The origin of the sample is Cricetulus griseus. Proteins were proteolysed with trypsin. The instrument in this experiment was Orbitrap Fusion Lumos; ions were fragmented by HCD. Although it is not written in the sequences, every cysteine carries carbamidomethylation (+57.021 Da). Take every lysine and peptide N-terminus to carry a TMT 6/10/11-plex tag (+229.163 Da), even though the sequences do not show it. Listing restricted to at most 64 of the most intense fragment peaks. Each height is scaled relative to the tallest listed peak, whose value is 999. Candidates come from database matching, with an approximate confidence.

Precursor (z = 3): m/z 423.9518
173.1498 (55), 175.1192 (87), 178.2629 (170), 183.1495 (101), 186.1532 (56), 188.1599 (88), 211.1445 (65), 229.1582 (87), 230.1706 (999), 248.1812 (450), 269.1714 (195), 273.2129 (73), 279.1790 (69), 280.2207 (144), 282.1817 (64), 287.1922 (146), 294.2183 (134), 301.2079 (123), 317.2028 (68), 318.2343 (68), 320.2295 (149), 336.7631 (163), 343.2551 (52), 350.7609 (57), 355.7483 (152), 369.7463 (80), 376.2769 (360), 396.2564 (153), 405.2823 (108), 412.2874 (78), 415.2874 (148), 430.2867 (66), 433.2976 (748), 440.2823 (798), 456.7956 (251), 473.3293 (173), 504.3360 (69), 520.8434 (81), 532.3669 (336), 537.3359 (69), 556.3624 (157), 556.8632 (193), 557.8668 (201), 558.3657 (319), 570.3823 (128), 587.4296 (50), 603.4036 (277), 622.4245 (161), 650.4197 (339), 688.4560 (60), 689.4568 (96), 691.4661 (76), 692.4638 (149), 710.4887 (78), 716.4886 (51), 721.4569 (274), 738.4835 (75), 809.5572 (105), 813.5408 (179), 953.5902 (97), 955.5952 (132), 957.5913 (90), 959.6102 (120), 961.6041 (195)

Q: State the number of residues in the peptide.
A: A total of 8 residues.

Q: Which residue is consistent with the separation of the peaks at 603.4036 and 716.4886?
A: Subtraction gives 113.0850, which matches the residue mass of leucine or isoleucine (L/I) (113.0841).

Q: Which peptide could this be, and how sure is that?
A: ARPLAVGK
Estimated confidence: 0.99

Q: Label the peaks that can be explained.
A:
* 229.1582 = b(2)^2+
* 230.1706 = cleaved tag
* 269.1714 = b(3)-NH3^2+
* 273.2129 = a(1)
* 282.1817 = int PLA
* 301.2079 = b(1)
* 369.7463 = b(5)^2+
* 376.2769 = y(1)
* 415.2874 = y(2)-H2O
* 433.2976 = y(2)
* 440.2823 = b(2)-NH3
* 532.3669 = y(3)
* 537.3359 = b(3)-NH3
* 603.4036 = y(4)
* 650.4197 = b(4)-NH3
* 710.4887 = a(5)
* 716.4886 = y(5)
* 721.4569 = b(5)-NH3
* 738.4835 = b(5)
* 813.5408 = y(6)

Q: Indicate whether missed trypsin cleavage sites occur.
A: No site was missed.

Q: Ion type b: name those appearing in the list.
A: b1, b2 and b5.